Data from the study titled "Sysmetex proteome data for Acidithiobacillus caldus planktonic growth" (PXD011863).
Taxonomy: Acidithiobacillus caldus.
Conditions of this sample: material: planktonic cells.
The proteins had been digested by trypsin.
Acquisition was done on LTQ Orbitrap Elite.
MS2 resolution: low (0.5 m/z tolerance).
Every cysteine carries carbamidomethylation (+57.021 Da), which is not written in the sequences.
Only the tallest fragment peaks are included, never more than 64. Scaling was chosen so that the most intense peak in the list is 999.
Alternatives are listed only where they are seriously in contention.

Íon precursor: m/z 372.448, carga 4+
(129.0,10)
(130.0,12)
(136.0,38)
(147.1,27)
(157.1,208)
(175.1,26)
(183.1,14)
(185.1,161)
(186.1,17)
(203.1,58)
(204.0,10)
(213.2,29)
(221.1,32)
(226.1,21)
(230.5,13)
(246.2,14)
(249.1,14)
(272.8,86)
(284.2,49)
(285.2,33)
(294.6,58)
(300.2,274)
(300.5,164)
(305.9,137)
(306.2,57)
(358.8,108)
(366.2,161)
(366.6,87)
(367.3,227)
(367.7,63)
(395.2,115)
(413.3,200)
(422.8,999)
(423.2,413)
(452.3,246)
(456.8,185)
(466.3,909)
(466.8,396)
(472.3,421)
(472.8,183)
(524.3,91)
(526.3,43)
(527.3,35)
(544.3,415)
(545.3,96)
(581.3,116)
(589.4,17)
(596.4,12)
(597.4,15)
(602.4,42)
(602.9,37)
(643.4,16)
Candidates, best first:
1. RAGFRQQVMEHK | very high
Modifications: none
Chemical formula: C63H103N23O17S
Theoretical neutral mass: 1485.7623 Da
Share of listed intensity explained: 35%
Bond coverage: 6 of 11
Protein: DUF3501 domain-containing protein (BAE27_10415, A0A1E7YLF5)
Location: 19-30
Identified fragments: [(147.1, "y1"), (284.2, "y2"), (413.3, "y3"), (544.3, "y4"), (272.8, "y4++"), (358.8, "b6++"), (422.8, "b7++"), (472.3, "b8++"), (395.2, "y3-H2O"), (526.3, "y4-H2O"), (545.3, "y4 isotope")]